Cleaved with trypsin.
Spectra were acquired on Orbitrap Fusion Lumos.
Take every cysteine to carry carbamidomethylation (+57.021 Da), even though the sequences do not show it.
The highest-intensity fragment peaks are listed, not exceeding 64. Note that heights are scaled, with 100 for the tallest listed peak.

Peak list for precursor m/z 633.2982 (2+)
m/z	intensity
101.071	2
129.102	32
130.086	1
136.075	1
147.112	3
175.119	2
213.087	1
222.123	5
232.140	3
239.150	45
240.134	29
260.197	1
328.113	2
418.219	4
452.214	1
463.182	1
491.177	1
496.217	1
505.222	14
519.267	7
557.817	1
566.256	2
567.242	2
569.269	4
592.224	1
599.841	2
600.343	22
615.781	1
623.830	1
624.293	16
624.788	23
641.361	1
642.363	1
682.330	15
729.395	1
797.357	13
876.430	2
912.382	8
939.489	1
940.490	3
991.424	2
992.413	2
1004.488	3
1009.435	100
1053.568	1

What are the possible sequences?
QKPDDYTWGR
Confidence in the match: firm, 99%

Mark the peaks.
a1 = 101.071, Imm-Y = 136.075, y1 = 175.119, internal PD = 213.087, y2 = 232.140, b2-18 = 239.150, b2-17 = 240.134, internal PDD = 328.113, y3 = 418.219, b4-17 = 452.214, internal PDDY = 491.177, y8-18^2 = 496.217, y8^2 = 505.222, y4 = 519.267, b5-18 = 566.256, b5-17 = 567.242, y9^2 = 569.269, internal PDDYT = 592.224, p-18^2 = 624.293, p-17^2 = 624.788, y5 = 682.330, y6 = 797.357, y7 = 912.382, y8-18 = 991.424, y8-17 = 992.413, y8 = 1009.435

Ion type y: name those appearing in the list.
y1, y2, y3, y4, y5, y6, y7, y8 and y9.